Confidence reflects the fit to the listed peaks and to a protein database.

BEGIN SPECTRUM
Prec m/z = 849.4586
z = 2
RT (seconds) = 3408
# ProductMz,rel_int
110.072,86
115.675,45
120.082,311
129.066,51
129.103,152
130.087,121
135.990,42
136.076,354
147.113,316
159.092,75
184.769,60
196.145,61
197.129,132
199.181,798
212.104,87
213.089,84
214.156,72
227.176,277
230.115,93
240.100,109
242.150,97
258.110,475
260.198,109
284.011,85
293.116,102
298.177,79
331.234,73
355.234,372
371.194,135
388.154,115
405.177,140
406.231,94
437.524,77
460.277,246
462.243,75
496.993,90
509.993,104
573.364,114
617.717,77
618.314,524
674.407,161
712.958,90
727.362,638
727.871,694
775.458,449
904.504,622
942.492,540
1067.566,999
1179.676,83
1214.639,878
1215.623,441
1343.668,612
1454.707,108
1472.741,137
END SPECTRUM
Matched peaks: F immonium 120.082 | y1-H2O 129.103 | y1-NH3 130.087 | Y immonium 136.076 | y1 147.113 | a2 199.181 | int. LQ-CO 214.156 | b2 227.176 | int. QE-CO 230.115 | int. QE-H2O 240.100 | int. LQ 242.150 | int. QE 258.110 | y2 260.198 | int. YE 293.116 | y3 331.234 | b3 355.234 | int. LQE 371.194 | int. QEF 405.177 | y4 460.277 | y5 573.364 | y6 674.407 | y12-H2O++ 727.362 | y7 775.458 | y8 904.504 | y9 1067.566 | y10 1214.639 | y11 1343.668 | y12-NH3 1454.707
Top hit: LLQEFYETTLEALK (prob. 99%)
Calculated mass: 1696.8924 Da | Precursor error: +6.1 ppm | Bond coverage: 12 of 13 | Protein match: COP9 signalosome complex subunit 2 (COPS2, P61201) | Protein positions: 127-140

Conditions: Taxon: Homo sapiens. Ions fragmented via HCD.